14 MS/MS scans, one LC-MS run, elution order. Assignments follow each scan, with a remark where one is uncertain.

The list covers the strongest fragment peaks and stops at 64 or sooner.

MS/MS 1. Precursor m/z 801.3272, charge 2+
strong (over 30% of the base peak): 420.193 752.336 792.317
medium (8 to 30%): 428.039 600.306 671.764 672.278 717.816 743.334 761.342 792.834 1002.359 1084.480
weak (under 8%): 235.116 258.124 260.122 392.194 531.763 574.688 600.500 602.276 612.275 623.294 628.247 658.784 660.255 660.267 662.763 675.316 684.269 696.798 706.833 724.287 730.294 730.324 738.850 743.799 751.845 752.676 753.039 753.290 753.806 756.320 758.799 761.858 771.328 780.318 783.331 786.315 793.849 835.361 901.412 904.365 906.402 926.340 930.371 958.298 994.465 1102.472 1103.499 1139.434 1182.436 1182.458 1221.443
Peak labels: 235.116 internal-HP | 260.122 y(3) | 420.193 b(5) | 600.306 y(6) | 660.267 y(12)(2+) | 662.763 b(13)-H2O(2+) | 671.764 b(13)(2+) | 675.316 b(8) | 724.287 y(14)(2+) | 743.799 y(15)-H2O(2+) | 752.336 precursor-H3PO4(2+) | 792.317 precursor-H2O(2+) | 835.361 b(9) | 904.365 b(10)-H3PO4 | 1002.359 b(10) | 1084.480 y(11)-H3PO4 | 1182.458 y(11)
Proposed sequence: PGGAHPGTC[Carbamidomethyl]S[Phospho]PSRPGS
P(correct): 0.80
Not ruled out: none

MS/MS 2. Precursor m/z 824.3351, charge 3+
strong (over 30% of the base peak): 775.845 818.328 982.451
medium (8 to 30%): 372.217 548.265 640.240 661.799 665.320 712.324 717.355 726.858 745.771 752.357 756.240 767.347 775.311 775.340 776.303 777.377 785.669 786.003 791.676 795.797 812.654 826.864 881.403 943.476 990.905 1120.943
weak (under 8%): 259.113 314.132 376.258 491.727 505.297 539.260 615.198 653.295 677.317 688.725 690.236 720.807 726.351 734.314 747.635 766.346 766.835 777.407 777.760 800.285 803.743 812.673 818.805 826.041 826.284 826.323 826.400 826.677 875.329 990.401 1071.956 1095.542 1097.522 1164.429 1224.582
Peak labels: 314.132 b(3)-H2O | 376.258 y(3) | 491.727 y(8)(2+) | 505.297 y(4) | 539.260 y(9)-H2O(2+) | 548.265 y(9)(2+) | 615.198 b(10)-NH3(2+) | 665.320 y(5) | 677.317 y(11)(2+) | 752.357 y(6) | 818.328 precursor-NH3(3+) | 881.403 y(7) | 982.451 y(8) | 1095.542 y(9) | 1224.582 y(10)
Proposed sequence: ETTC[Carbamidomethyl]SKES[Phospho]NEELTESC[Carbamidomethyl]ETKK isolated at M+1
P(correct): 0.35
Not ruled out: ETTC[Carbamidomethyl]S[Phospho]KESNEELTESC[Carbamidomethyl]ETKK isolated at M+1 0.30; ET[Phospho]TC[Carbamidomethyl]SKESNEELTESC[Carbamidomethyl]ETKK isolated at M+1 0.10; ETT[Phospho]C[Carbamidomethyl]SKESNEELTESC[Carbamidomethyl]ETKK isolated at M+1 0.10
Too few site-determining ions to place the modification firmly.

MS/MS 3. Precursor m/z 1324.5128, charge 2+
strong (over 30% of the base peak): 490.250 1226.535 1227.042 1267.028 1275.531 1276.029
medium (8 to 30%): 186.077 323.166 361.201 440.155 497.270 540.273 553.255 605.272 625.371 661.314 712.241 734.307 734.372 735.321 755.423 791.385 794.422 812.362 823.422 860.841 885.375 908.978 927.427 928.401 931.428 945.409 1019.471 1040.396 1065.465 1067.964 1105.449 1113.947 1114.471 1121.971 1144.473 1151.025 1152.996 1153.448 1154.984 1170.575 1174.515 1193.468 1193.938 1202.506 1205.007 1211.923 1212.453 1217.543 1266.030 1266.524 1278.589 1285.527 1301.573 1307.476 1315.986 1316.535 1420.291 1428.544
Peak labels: 323.166 b(3)-H2O | 361.201 y(3) | 490.250 y(4) | 497.270 b(5) | 605.272 y(5) | 625.371 b(6) | 734.307 y(6) | 823.422 b(8)-H3PO4 | 931.428 y(8)-NH3 | 1105.449 y(19)-H3PO4(2+) | 1211.923 y(20)(2+) | 1275.531 precursor-H3PO4(2+) | 1276.029 precursor-H3PO4(2+)+i | 1315.986 precursor-NH3(2+)
Proposed sequence: KPDGVKES[Phospho]TES[Phospho]S[Phospho]NTTIEDEDVK
P(correct): 0.15
Not ruled out: KPDGVKES[Phospho]T[Phospho]ESS[Phospho]NTTIEDEDVK 0.05; KPDGVKES[Phospho]TESS[Phospho]NTT[Phospho]IEDEDVK 0.05; KPDGVKES[Phospho]TESS[Phospho]NT[Phospho]TIEDEDVK 0.05
Too few site-determining ions to place the modification firmly.

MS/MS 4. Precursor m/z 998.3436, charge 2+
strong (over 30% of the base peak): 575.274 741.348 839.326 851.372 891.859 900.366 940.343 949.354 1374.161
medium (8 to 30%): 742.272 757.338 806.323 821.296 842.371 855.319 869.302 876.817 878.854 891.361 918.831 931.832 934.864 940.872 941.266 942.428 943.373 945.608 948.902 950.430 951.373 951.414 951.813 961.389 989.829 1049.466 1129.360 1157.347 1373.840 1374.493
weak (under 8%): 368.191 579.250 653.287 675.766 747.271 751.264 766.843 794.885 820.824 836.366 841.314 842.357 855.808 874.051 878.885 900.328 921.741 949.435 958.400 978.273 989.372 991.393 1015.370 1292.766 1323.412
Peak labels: 575.274 y(5) | 741.348 y(7)-H3PO4 | 742.272 y(6) | 839.326 y(7) | 855.319 y(14)-H3PO4(2+) | 949.354 precursor-H3PO4(2+) | 989.829 precursor-NH3(2+) | 1049.466 y(9) | 1129.360 a(9) | 1157.347 b(9) | 1323.412 b(11)-H3PO4
Proposed sequence: TSS[Phospho]KES[Phospho]S[Phospho]PIPS[Phospho]PTSDR
P(correct): 0.40
Not ruled out: T[Phospho]SSKES[Phospho]S[Phospho]PIPS[Phospho]PTSDR 0.10; TS[Phospho]SKES[Phospho]S[Phospho]PIPS[Phospho]PTSDR 0.05
Too few site-determining ions to place the modification firmly.

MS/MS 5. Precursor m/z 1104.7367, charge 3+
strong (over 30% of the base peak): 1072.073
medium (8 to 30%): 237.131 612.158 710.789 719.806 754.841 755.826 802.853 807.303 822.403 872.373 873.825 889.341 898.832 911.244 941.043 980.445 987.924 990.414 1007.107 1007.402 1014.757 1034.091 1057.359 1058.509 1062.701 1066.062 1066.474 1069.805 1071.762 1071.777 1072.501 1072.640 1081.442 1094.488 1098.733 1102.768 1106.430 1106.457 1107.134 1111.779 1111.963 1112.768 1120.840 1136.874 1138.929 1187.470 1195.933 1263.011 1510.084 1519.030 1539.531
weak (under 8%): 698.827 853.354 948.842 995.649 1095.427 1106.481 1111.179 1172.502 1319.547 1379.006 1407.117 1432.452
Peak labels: no ion series assigned
Proposed sequence: not identified

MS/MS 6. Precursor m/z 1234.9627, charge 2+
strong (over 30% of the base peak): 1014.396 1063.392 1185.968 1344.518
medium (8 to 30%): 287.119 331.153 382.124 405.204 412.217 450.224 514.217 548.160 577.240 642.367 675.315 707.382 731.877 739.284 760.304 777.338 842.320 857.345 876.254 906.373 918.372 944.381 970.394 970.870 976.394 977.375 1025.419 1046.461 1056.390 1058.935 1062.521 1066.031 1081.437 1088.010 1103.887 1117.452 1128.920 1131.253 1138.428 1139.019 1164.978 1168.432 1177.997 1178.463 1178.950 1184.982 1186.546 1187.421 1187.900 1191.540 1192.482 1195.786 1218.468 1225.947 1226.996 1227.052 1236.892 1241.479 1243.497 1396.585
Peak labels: 405.204 y(3) | 514.217 internal-PTDAE | 760.304 y(6)-NH3 | 777.338 y(6) | 857.345 b(8) | 906.373 y(7) | 944.381 b(9) | 1014.396 y(17)-H3PO4(2+) | 1063.392 y(17)(2+) | 1168.432 y(19)-H2O(2+) | 1185.968 precursor-H3PO4(2+) | 1225.947 precursor-H2O(2+) | 1241.479 b(11)-H2O | 1396.585 b(12)
Proposed sequence: DVEPTDAESEWHS[Phospho]ENEEEEK
P(correct): 0.30
Not ruled out: DVEPTDAES[Phospho]EWHSENEEEEK 0.05
Too few site-determining ions to place the modification firmly.

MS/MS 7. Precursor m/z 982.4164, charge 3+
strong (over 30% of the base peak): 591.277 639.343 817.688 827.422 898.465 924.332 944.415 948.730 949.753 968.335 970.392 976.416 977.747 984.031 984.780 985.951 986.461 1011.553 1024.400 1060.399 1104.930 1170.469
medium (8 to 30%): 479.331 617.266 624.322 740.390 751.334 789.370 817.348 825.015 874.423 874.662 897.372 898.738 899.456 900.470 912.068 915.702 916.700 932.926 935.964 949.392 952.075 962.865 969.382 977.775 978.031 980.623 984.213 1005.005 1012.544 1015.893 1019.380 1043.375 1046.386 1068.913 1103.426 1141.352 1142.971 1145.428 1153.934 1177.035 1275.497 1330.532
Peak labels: 639.343 y(6) | 740.390 y(7) | 827.422 y(8) | 898.465 y(9) | 915.702 y(26)(3+) | 924.332 b(17)(2+) | 948.730 y(27)(3+) | 949.753 precursor-H3PO4(3+) | 976.416 precursor-H2O(3+) | 985.951 y(19)(2+) | 986.461 y(19)(2+)+i | 1011.553 y(10) | 1015.893 b(19)-NH3(2+) | 1024.400 b(19)(2+) | 1103.426 b(21)(2+) | 1145.428 b(22)-NH3(2+) | 1153.934 b(22)(2+) | 1330.532 b(26)-NH3(2+)
Proposed sequence: TVSSDGC[Carbamidomethyl]ST[Phospho]PSREEGGC[Carbamidomethyl]SLASTPATTLH
P(correct): 0.25
Not ruled out: TVSS[Phospho]DGC[Carbamidomethyl]STPSREEGGC[Carbamidomethyl]SLASTPATTLH 0.20; TVSSDGC[Carbamidomethyl]S[Phospho]TPSREEGGC[Carbamidomethyl]SLASTPATTLH 0.15; TVS[Phospho]SDGC[Carbamidomethyl]STPSREEGGC[Carbamidomethyl]SLASTPATTLH 0.15
Too few site-determining ions to place the modification firmly.

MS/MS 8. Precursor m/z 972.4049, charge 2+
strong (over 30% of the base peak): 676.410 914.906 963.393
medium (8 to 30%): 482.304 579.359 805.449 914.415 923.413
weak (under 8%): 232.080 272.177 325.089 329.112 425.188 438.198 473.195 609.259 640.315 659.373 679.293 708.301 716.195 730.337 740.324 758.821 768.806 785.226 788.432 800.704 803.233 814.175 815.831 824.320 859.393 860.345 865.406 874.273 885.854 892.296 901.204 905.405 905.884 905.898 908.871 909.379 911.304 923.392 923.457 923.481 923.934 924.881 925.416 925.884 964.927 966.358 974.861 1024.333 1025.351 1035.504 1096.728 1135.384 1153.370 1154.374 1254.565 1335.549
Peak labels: 272.177 y(2) | 438.198 b(5)-NH3 | 482.304 y(4) | 579.359 y(5) | 609.259 b(7)-H2O | 659.373 y(6)-NH3 | 676.410 y(6) | 788.432 y(7)-NH3 | 805.449 y(7) | 815.831 y(15)-NH3(2+) | 824.320 y(15)(2+) | 859.393 y(17)-H3PO4(2+) | 923.413 precursor-H3PO4(2+) | 963.393 precursor-H2O(2+) | 1024.333 b(10) | 1035.504 y(9)
Proposed sequence: QPAASGDS[Phospho]DDDEPPPLPR
P(correct): 0.75
Not ruled out: QPAAS[Phospho]GDSDDDEPPPLPR 0.25
Too few site-determining ions to place the modification firmly.

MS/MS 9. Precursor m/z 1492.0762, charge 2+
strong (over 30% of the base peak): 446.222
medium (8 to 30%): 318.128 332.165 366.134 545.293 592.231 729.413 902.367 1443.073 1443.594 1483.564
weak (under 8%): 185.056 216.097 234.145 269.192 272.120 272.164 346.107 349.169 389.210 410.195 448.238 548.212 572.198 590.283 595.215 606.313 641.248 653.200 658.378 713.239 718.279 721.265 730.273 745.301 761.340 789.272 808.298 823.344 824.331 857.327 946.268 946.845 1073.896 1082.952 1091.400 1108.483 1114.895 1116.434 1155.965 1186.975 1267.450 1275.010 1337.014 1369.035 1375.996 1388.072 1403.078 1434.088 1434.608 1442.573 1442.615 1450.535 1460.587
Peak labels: 234.145 y(2) | 346.107 b(3)-H2O | 349.169 y(3) | 446.222 y(4) | 545.293 y(5) | 592.231 b(5) | 658.378 y(6) | 721.265 b(6) | 729.413 y(7) | 808.298 b(7) | 1186.975 y(21)-H2O(2+) | 1434.088 y(25)(2+) | 1442.573 precursor-H3PO4(2+) | 1443.073 precursor-H3PO4(2+)+i
Proposed sequence: DTM[Oxidation]DLESSSS[Phospho]EEEKEDDDDALVPDSK isolated at M+1
P(correct): 0.30
Not ruled out: DTM[Oxidation]DLESSS[Phospho]SEEEKEDDDDALVPDSK isolated at M+1 0.25; DTM[Oxidation]DLESS[Phospho]SSEEEKEDDDDALVPDSK isolated at M+1 0.25; DTM[Oxidation]DLES[Phospho]SSSEEEKEDDDDALVPDSK isolated at M+1 0.05
Too few site-determining ions to place the modification firmly.

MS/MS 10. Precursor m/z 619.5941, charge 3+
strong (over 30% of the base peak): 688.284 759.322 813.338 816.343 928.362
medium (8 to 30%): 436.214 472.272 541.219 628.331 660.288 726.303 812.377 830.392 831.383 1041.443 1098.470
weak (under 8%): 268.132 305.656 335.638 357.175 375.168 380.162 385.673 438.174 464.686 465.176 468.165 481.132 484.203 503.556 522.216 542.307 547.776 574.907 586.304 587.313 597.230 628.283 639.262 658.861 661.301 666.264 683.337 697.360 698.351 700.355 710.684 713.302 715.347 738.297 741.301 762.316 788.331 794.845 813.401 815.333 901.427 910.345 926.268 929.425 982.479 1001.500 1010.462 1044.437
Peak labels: 335.638 b(7)-H2O(2+) | 357.175 internal-AGID | 380.162 b(8)(2+) | 464.686 y(8)(2+) | 472.272 y(4) | 481.132 internal-SS[Phospho]PE | 484.203 b(5) | 541.219 b(6) | 628.331 y(6)-H3PO4 | 660.288 a(7) | 688.284 b(7) | 726.303 y(6) | 741.301 b(8)-H2O | 759.322 b(8) | 794.845 y(16)(2+) | 813.338 y(7) | 816.343 b(9) | 830.392 y(8)-H3PO4 | 901.427 a(10) | 910.345 y(8)-H2O | 928.362 y(8) | 929.425 b(10) | 1041.443 y(9) | 1044.437 b(11) | 1098.470 y(10)
Proposed sequence: MHGGTGFAGIDSSS[Phospho]PEVK
P(correct): 0.95
Not ruled out: MHGGTGFAGIDSS[Phospho]SPEVK 0.05
Too few site-determining ions to place the modification firmly.

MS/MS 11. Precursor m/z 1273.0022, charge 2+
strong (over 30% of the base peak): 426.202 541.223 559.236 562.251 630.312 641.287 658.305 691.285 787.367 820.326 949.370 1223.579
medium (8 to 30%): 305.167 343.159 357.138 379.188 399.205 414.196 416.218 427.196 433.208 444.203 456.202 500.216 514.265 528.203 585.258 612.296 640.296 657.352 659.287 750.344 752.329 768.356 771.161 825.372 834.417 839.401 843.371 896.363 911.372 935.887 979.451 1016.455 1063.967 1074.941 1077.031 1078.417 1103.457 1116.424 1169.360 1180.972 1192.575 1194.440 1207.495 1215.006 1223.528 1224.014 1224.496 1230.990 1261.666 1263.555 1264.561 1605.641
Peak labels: 343.159 internal-DVQ | 426.202 b(5)-H2O | 433.208 y(3) | 444.203 b(5) | 541.223 b(6)-H2O | 559.236 b(6) | 562.251 y(4) | 630.312 a(7) | 640.296 b(7)-H2O | 658.305 b(7) | 691.285 y(5) | 768.356 b(8)-H2O | 820.326 y(6) | 825.372 b(9)-H2O | 843.371 b(9) | 949.370 y(7) | 1078.417 y(8) | 1224.014 precursor-H3PO4(2+)
Proposed sequence: ESGGLDVQGTAGS[Phospho]LDEEEEEEER
P(correct): 0.70
Not ruled out: ESGGLDVQGT[Phospho]AGSLDEEEEEEER 0.20
Too few site-determining ions to place the modification firmly.

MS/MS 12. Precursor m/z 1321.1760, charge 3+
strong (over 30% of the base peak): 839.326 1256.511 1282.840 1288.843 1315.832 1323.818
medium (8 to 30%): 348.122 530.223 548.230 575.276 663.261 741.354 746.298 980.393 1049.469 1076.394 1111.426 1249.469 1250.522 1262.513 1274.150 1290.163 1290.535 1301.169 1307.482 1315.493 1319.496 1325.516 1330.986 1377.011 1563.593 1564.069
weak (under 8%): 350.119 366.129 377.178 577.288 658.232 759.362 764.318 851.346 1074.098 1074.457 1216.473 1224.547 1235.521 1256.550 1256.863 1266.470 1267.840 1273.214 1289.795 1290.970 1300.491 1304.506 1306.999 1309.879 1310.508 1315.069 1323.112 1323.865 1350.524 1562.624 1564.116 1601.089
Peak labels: 348.122 b(3) | 377.178 y(3) | 530.223 b(5)-H2O | 548.230 b(5) | 575.276 y(5) | 663.261 b(6) | 741.354 y(7)-H3PO4 | 746.298 b(7)-H2O | 764.318 b(7) | 839.326 y(7) | 851.346 b(8) | 980.393 b(9) | 1049.469 y(9) | 1076.394 y(17)(2+) | 1111.426 b(10) | 1216.473 y(10) | 1290.970 y(21)(2+) | 1310.508 y(22)-H2O(2+) | 1315.493 precursor-NH3(3+) | 1319.496 y(22)(2+)
Proposed sequence: M[Oxidation]AETVDTSEMVNGATEQRTS[Phospho]SKES[Phospho]S[Phospho]PIPS[Phospho]PTSDR
P(correct): 0.35
Not ruled out: M[Oxidation]AETVDTSEMVNGATEQRT[Phospho]SSKES[Phospho]S[Phospho]PIPS[Phospho]PTSDR 0.15; M[Oxidation]AETVDTSEMVNGATEQRTS[Phospho]S[Phospho]KESS[Phospho]PIPS[Phospho]PTSDR 0.15; M[Oxidation]AETVDTSEMVNGATEQRT[Phospho]SS[Phospho]KESS[Phospho]PIPS[Phospho]PTSDR 0.05
Too few site-determining ions to place the modification firmly.

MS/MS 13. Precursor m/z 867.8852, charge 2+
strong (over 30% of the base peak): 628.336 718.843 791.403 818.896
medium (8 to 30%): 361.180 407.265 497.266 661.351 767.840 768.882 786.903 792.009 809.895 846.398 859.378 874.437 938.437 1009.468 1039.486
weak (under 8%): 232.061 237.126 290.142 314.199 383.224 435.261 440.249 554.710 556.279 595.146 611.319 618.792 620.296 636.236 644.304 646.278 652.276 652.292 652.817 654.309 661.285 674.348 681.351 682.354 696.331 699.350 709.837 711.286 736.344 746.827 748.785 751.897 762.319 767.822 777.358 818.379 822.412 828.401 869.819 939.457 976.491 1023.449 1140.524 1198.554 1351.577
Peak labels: 290.142 y(2) | 314.199 b(3) | 361.180 y(3) | 383.224 b(4)-H3PO4 | 440.249 b(5)-H3PO4 | 497.266 b(6)-H3PO4 | 611.319 y(6)-NH3 | 618.792 y(12)-H2O(2+) | 628.336 y(6) | 699.350 b(8)-H3PO4 | 711.286 y(13)(2+) | 718.843 y(14)-H3PO4(2+) | 767.840 y(14)(2+) | 791.403 y(7) | 818.896 precursor-H3PO4(2+) | 846.398 b(9)-H3PO4 | 859.378 precursor-NH3(2+) | 874.437 y(8)-CH4SO | 938.437 y(8) | 1009.468 b(10)-H3PO4 | 1039.486 y(9) | 1140.524 y(10)
Proposed sequence: TVLS[Phospho]GGTTM[Oxidation]YPGIADR
P(correct): 0.98
Not ruled out: none

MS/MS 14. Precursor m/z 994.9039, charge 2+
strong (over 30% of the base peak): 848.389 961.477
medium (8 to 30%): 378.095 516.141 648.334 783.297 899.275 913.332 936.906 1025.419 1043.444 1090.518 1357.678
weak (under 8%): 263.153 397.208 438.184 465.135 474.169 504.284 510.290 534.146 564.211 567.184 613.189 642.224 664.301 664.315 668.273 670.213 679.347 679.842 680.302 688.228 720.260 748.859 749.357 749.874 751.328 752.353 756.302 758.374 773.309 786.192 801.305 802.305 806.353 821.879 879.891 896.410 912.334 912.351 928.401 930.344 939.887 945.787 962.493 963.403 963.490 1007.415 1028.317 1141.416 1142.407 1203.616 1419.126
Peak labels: 378.095 b(3) | 397.208 internal-PGLE | 465.135 b(4) | 474.169 internal-PSC[Carbamidomethyl]E | 504.284 y(4) | 510.290 internal-PGLEL | 534.146 b(5)-H3PO4 | 664.315 y(5) | 679.347 y(12)(2+) | 688.228 b(7)-H3PO4 | 751.328 y(6) | 786.192 b(7) | 801.305 b(8)-H3PO4 | 806.353 y(14)(2+) | 848.389 y(7) | 879.891 y(15)(2+) | 899.275 b(8) | 928.401 y(16)-H2O(2+) | 930.344 b(9)-H3PO4 | 961.477 y(8) | 1028.317 b(9) | 1043.444 b(10)-H3PO4 | 1090.518 y(9) | 1141.416 b(10) | 1203.616 y(10) | 1357.678 y(12)
Proposed sequence: DDM[Oxidation]SS[Phospho]PGLELPSC[Carbamidomethyl]ELSR
P(correct): 0.95
Not ruled out: DDM[Oxidation]S[Phospho]SPGLELPSC[Carbamidomethyl]ELSR 0.05
Too few site-determining ions to place the modification firmly.

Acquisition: Species: Homo sapiens. Proteins were proteolysed with trypsin. Spectra from autoflex.